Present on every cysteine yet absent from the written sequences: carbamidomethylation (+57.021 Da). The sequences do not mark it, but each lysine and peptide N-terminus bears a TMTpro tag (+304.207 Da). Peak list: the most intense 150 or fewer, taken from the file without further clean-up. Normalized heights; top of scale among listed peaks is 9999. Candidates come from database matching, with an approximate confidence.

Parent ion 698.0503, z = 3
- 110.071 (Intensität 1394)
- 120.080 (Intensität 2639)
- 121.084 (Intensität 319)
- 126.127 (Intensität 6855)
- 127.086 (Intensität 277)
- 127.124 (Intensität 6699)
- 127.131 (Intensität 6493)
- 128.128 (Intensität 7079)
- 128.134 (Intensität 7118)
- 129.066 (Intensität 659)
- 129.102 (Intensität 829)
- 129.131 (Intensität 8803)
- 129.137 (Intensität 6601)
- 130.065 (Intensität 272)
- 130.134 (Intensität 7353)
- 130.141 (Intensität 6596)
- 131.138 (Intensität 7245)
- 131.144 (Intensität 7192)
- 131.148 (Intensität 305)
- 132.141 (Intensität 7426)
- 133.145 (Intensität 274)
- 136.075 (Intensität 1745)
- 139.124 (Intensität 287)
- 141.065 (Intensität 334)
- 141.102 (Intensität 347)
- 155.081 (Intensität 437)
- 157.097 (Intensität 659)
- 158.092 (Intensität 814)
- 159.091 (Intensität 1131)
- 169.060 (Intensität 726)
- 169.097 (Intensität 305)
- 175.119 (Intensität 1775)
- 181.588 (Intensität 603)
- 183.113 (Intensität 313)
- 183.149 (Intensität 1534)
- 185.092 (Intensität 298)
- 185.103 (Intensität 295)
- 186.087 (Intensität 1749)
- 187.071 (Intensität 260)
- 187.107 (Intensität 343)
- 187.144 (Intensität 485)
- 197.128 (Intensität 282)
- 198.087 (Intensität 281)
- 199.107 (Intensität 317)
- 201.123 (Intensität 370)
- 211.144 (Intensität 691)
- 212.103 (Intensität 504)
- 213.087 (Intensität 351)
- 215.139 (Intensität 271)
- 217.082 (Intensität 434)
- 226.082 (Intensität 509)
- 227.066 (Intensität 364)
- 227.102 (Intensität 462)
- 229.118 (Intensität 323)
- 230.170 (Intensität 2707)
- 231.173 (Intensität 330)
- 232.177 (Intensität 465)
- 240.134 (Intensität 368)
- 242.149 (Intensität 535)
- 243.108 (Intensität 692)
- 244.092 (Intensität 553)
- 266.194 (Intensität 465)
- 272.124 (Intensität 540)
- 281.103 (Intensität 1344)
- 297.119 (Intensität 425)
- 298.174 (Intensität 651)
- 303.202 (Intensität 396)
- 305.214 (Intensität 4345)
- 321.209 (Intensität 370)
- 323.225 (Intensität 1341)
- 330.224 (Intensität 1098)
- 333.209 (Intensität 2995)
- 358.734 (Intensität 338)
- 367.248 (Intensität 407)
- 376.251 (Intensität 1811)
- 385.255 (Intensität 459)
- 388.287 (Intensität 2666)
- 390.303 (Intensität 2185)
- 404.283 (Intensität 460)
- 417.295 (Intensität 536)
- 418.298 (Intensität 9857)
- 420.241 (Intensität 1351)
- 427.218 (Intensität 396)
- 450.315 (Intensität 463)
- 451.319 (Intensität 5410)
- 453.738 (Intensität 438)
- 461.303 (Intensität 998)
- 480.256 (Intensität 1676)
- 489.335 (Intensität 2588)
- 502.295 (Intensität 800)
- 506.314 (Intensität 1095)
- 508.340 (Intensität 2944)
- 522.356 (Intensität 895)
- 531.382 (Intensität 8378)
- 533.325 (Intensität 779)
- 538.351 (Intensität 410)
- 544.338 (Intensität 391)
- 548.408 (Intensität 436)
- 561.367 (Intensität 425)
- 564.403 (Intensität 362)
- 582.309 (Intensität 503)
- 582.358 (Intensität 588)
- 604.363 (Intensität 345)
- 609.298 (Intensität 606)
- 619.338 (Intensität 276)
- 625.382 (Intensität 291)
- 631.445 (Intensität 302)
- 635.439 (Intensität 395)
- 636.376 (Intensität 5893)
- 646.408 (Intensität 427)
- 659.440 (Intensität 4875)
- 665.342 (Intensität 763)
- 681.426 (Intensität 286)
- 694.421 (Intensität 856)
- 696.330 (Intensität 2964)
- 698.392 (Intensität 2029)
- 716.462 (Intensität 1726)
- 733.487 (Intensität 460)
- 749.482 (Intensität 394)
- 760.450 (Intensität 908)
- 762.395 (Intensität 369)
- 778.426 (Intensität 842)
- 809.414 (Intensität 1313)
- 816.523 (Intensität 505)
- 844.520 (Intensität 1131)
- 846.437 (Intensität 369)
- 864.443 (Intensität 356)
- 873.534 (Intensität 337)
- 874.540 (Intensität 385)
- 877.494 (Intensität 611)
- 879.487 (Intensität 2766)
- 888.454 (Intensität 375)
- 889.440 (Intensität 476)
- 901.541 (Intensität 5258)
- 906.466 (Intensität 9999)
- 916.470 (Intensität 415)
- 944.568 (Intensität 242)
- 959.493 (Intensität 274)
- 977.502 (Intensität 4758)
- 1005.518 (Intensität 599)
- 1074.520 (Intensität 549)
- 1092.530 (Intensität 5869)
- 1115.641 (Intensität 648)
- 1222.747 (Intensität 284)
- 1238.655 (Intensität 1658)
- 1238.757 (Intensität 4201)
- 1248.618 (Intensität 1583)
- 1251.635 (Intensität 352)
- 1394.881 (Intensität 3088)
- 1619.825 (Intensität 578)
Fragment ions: 175.119 (y1 +R) | 480.256 (y4 +TGF) | 609.298 (y5 +E) | 696.330 (y6 +S) | 809.414 (y7 +L) | 906.466 (y8 +P) | 453.738 (y8^2+) | 977.502 (y9 +A) | 1092.530 (y10 +D) | 1248.618 (y12 +GV) | 418.298 (b1 +I) | 531.382 (b2 +I) | 659.440 (b3 +Q) | 716.462 (b4 +G) | 844.520 (b5 +Q) | 901.541 (b6 +G) | 1115.641 (b8 +VD) | 158.092 (y1-17) | 888.454 (y8-18) | 889.440 (y8-17) | 959.493 (y9-18) | 1074.520 (y10-18) | 390.303 (a1) | 631.445 (a3) | 816.523 (a5) | 129.102 (internal GV-28) | 141.102 (internal AP-28) | 157.097 (internal GV) | 169.097 (internal AP) | 183.113 (internal LS-18) | 183.149 (internal PL-28) | 186.087 (internal QG) | 187.071 (internal DA) | 201.123 (internal LS) | 211.144 (internal PL) | 217.082 (internal SE) | 242.149 (internal IQ) | 243.108 (internal GQG) | 272.124 (internal GVD) | 298.174 (internal PLS) | 427.218 (internal PLSE) | 120.080 (imm F) | 305.214 (tag ion) | 126.127 (reporter ion) | 127.124 (reporter ion) | 127.131 (reporter ion) | 128.128 (reporter ion) | 128.134 (reporter ion) | 129.131 (reporter ion) | 129.137 (reporter ion) | 130.134 (reporter ion) | 130.141 (reporter ion) | 131.138 (reporter ion) | 131.144 (reporter ion) | 131.148 (reporter ion) | 132.141 (reporter ion) | 133.145 (reporter ion) | 121.084 (imm F M+1)
Likeliest peptide: IIQGQGVDAPLSETGFR
Match probability: 99%
Next best: none
Precursor error: +0.3 ppm; Explained intensity: 67%; Bonds covered: 14 of 16; Neutral mass: 2091.129 Da

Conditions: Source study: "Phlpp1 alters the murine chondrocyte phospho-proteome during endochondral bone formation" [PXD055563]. Biological source: Mus musculus. Sample conditions: material: chondrocytes; extract: total protein (unenriched); fraction: 04. Digestion enzyme: trypsin. Data acquired on Orbitrap Fusion Lumos.